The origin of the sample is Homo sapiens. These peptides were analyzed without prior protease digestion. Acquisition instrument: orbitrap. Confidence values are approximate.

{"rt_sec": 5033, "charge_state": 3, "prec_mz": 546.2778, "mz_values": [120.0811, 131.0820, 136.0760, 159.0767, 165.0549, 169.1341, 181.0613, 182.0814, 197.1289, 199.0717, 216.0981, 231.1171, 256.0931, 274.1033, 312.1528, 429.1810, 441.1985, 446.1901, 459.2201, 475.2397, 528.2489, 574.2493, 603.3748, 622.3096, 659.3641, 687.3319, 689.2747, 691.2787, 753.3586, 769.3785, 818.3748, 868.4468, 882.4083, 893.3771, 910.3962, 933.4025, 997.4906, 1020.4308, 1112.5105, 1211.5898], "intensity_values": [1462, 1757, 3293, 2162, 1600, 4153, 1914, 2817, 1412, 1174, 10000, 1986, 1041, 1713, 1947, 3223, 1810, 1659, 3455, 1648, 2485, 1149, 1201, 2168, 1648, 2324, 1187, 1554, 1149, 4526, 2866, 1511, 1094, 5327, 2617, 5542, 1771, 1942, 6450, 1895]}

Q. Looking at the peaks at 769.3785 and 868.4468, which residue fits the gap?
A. Measured gap 99.0683 versus residue mass 99.0684: a match to valine (V).

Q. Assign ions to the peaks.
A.
* 182.0814 = y1
* 475.2397 = y3
* 622.3096 = y4
* 997.4906 = y7
* 1112.5105 = y8
* 1211.5898 = y9
* 216.0981 = b2
* 769.3785 = b7
* 868.4468 = b8
* 199.0717 = b2-NH3
* 312.1528 = b3-NH3
* 169.1341 = internal PV-CO
* 197.1289 = internal PV
* 441.1985 = internal PVDE
* 687.3319 = internal PVDEVF
* 120.0811 = Imm-F
* 136.0760 = Imm-Y

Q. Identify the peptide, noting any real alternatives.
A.
- SQIPVDEVFFHRY (99%)

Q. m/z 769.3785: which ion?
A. The ion b7 gives the peak at m/z 769.3785; it corresponds to the first 7 residues (SQIPVDE), charge 1+.

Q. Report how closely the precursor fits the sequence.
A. m/z (calc) = 546.2755; error = +4.3 ppm.

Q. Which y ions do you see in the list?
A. y1, y3, y4, y7, y8 and y9.

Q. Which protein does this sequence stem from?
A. CCAAT/enhancer-binding protein zeta (CEBPZ, Q03701), residues 805 to 817.